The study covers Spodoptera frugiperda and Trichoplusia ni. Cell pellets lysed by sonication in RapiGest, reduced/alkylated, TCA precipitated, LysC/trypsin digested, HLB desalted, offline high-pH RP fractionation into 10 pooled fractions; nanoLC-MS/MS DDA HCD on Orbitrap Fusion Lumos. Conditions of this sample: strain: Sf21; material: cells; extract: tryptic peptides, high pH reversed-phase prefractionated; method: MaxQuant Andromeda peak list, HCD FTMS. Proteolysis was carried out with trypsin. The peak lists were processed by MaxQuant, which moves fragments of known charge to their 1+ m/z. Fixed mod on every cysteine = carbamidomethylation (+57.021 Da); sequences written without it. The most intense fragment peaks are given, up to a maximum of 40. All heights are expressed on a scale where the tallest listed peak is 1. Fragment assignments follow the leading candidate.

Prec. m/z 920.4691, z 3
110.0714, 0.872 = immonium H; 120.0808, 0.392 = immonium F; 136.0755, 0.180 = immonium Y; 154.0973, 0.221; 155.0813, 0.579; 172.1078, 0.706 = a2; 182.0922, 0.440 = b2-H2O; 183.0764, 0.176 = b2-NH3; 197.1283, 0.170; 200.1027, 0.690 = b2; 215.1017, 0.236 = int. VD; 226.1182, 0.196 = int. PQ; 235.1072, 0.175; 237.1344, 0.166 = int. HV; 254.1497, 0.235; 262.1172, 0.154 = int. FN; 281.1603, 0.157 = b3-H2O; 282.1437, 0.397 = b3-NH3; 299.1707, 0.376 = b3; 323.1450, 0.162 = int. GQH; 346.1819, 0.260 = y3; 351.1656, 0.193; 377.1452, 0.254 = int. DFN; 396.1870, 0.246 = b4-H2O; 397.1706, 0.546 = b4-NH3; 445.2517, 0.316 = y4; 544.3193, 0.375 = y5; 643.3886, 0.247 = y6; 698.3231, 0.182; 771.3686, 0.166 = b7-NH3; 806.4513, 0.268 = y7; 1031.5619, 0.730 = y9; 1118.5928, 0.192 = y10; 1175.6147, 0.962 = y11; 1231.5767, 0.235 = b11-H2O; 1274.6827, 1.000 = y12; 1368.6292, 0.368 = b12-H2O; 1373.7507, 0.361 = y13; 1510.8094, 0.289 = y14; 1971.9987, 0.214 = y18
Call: QAVDFNIFEGQHVVGSPQYVVVNGR, 99%
Monoisotopic mass: 2758.3827 Da
Intensity explained: 88%
Bonds covered: 14 of 24
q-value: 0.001
Protein match: dihydropyrimidinase (SFRICE_006993, A0A2H1W4V5)
Protein positions: 446-470
Order not fixed by the main ion series: Q1-A2, D4-I7, F8-Q11, P17-Q18, N23-R25